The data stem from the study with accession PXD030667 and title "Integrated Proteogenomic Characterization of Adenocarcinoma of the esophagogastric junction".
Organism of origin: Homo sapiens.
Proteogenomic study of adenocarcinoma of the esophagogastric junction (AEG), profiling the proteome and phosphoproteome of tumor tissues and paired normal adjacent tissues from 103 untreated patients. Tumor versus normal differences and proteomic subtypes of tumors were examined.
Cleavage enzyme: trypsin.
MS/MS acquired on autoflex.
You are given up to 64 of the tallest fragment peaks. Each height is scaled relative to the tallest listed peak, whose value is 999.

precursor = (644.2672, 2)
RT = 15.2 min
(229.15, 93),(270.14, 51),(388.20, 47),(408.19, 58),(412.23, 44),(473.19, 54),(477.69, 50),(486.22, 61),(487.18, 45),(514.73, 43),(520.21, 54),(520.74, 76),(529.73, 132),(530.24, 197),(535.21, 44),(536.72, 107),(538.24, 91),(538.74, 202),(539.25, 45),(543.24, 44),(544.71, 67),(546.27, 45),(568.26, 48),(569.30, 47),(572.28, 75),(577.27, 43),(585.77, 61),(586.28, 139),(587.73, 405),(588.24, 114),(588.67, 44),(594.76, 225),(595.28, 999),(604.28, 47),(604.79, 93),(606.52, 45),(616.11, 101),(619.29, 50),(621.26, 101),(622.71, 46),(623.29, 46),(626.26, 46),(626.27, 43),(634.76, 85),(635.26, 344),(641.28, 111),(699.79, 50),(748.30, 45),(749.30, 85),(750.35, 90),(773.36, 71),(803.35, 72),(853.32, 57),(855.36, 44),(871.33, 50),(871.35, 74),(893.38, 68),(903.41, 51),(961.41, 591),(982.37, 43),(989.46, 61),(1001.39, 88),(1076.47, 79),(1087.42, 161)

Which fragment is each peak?
595.28 -> prec-H3PO4^2+; 961.41 -> b10-H3PO4; 587.73 -> y11^2+; 635.26 -> prec-H2O^2+; 538.74 -> y11-H3PO4^2+; 1087.42 -> y10; 529.73 -> b11-H3PO4^2+; 641.28 -> b6; 229.15 -> y2; 1076.47 -> y11-H3PO4; 871.35 -> y8; 773.36 -> y8-H3PO4; 486.22 -> b5-H2O; 853.32 -> y8-H2O; 270.14 -> b3-H2O; 535.21 -> y10-H2O^2+; 982.37 -> y9-H2O

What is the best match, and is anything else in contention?
LSSESHHGGS[Phospho]PI (prob. 0.95)

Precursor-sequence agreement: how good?
m/z (calc) = 644.2719; error = -7.3 ppm.

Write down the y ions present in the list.
y2, y8, y10 and y11.

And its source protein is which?
YTH domain-containing protein 1 (YTHDC1, Q96MU7), residues 415 to 426.